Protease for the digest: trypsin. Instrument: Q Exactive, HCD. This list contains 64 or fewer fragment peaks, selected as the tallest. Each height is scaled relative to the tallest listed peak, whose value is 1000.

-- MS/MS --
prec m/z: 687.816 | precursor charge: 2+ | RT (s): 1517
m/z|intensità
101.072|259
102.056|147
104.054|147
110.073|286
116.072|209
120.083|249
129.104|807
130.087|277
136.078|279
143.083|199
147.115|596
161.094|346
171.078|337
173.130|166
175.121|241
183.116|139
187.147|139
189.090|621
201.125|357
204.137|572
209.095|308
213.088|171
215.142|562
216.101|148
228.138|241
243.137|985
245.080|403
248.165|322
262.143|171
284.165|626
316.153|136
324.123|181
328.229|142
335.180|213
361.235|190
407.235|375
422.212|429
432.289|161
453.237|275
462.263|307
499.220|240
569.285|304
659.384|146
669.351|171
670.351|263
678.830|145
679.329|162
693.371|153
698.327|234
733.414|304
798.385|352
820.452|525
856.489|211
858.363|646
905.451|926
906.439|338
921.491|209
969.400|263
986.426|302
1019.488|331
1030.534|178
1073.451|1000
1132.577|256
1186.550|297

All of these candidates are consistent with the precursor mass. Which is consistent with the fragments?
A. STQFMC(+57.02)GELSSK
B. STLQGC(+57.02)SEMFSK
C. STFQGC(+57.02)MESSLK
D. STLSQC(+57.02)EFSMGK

Pick D, STLSQC(+57.02)EFSMGK. For the b and y ions, the match counts are 2 for A, 3 for B, 2 for C and 10 for D.

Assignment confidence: 0.99
Fragment ions:
101.072  immonium Q
102.056  immonium E
104.054  immonium M
120.083  immonium F
129.104  y1-H2O
130.087  y1-NH3
147.115  y1
161.094  a2
171.078  b2-H2O
189.090  b2
204.137  y2
284.165  b3-H2O
335.180  y3
422.212  y4
569.285  y5
698.327  y6
858.363  y7
969.400  y8-NH3
986.426  y8
1073.451  y9
1186.550  y10